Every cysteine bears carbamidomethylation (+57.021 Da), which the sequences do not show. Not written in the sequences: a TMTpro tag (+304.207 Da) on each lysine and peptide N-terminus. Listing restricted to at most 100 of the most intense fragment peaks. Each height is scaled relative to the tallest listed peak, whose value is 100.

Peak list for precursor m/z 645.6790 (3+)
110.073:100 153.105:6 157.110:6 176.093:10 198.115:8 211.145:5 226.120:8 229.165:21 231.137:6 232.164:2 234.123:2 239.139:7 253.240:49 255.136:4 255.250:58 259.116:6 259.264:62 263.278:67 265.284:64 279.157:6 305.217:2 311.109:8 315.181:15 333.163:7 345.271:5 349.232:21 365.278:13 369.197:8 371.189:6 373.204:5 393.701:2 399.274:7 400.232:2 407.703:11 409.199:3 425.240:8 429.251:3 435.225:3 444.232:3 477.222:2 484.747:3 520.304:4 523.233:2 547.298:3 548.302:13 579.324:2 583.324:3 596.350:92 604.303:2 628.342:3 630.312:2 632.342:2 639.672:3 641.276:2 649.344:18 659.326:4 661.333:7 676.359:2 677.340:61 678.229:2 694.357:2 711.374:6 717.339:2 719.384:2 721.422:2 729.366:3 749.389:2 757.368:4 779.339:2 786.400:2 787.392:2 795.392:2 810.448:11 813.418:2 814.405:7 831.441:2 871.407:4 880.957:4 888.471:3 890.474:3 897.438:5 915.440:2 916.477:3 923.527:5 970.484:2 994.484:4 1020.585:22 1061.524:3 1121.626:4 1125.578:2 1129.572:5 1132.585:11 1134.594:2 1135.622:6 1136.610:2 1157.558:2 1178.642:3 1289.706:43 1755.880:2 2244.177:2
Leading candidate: GGEEHTPLVDPQVPR (99%)
Modified residues: only the fixed ones
Molecular formula: C78[13C]7H136N22[15N]2O27
Monoisotopic mass: 1934.0182 Da
Precursor error: -1.6 ppm
Matched intensity: 38%
Backbone bonds with an ion: 10 of 14
Measured neutral mass: 1934.015 Da
Order not shown by the fragments: G2-E3, P11-P14
Peak labels: 596.350 -> y5 | 711.374 -> y6 +D | 810.448 -> y7 +V | 923.527 -> y8 +L | 1020.585 -> y9 +P | 1121.626 -> y10 +T | 694.357 -> y12++ +EH | 787.392 -> y14++ +GE | 548.302 -> b3 +GGE | 677.340 -> b4 +E | 814.405 -> b5 +H | 407.703 -> b5++ | 915.440 -> b6 +T | 1125.578 -> b8 +PL | 880.957 -> b14++ | 579.324 -> y5-NH3 | 659.326 -> b4-H2O | 897.438 -> b6-H2O | 994.484 -> b7-H2O | 661.333 -> b10-H2O++ | 520.304 -> a3 | 649.344 -> a4 | 786.400 -> a5 | 639.672 -> precursor-H2O+++ | 425.240 -> int. PLVD | 110.073 -> immonium H

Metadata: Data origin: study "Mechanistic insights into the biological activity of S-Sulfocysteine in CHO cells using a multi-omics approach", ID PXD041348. Sample: Cricetulus griseus. Conditions of this sample: run type: fraction series; strain: CHO-K1 GS; material: cells; extract: tryptic peptides, high pH reversed-phase fraction; fraction: fraction 1. Protein digestion was performed with trypsin. Acquired on timsTOF Pro.